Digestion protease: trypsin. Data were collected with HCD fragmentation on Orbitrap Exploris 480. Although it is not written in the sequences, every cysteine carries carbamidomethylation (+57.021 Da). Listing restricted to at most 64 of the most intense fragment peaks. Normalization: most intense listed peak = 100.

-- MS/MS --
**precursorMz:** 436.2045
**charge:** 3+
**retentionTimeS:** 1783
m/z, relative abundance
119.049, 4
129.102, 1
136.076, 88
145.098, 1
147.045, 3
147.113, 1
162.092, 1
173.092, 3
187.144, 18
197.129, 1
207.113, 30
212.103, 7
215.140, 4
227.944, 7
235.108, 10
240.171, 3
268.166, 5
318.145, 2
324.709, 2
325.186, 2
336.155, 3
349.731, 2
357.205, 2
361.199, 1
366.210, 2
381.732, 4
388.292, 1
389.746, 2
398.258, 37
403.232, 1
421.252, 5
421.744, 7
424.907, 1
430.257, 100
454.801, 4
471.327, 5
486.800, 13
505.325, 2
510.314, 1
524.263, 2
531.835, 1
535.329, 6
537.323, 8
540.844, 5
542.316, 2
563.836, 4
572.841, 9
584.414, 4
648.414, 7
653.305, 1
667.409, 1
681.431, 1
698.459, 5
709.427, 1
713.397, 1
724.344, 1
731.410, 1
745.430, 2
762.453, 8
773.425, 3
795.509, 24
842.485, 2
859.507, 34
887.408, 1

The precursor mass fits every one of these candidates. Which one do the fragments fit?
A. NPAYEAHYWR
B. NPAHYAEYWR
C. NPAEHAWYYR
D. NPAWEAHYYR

The answer is B.

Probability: 99%
Fragment matches:
m/z 136.08: imm Y
m/z 212.10: b2
m/z 361.20: y2
m/z 524.26: y3
m/z 653.31: y4
m/z 724.34: y5
m/z 887.41: y6